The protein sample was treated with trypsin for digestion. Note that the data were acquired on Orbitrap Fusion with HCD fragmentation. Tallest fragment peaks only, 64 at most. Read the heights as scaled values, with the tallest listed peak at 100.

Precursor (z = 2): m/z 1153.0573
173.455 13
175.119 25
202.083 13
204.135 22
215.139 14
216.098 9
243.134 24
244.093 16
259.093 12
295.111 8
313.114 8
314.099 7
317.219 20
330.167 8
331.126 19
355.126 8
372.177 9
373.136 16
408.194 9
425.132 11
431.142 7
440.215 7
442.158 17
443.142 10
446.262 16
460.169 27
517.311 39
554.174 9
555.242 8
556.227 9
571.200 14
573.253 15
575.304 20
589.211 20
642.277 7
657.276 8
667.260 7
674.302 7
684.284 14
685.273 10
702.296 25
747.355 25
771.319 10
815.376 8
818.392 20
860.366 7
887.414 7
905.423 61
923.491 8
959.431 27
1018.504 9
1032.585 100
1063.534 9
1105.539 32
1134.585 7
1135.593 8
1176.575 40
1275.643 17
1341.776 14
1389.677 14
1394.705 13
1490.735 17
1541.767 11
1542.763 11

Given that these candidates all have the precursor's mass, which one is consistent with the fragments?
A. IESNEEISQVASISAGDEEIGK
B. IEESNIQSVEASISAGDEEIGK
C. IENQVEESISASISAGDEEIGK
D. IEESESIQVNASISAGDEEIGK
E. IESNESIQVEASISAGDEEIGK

IESNEEISQVASISAGDEEIGK, choice A.

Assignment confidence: high
Explained peaks: 202.083: SN internal, 204.135: y2, 215.139: a2, 216.098: SQ internal, 243.134: b2, 244.093: NE internal, 259.093: EE internal, 313.114: ESN-H2O internal, 317.219: y3, 330.167: b3, 331.126: ESN internal, 355.126: NEE-H2O internal, 372.177: EEI internal, 373.136: NEE internal, 431.142: GDEE internal, 446.262: y4, 460.169: ESNE internal, 555.242: b5-H2O, 556.227: b5-NH3, 573.253: b5, 575.304: y5, 674.302: a6, 684.284: b6-H2O, 685.273: b6-NH3, 702.296: b6, 747.355: y7, 815.376: b7, 818.392: y8, 887.414: y9-H2O, 905.423: y9, 1018.504: y10, 1105.539: y11, 1176.575: y12, 1275.643: y13, 1490.735: y15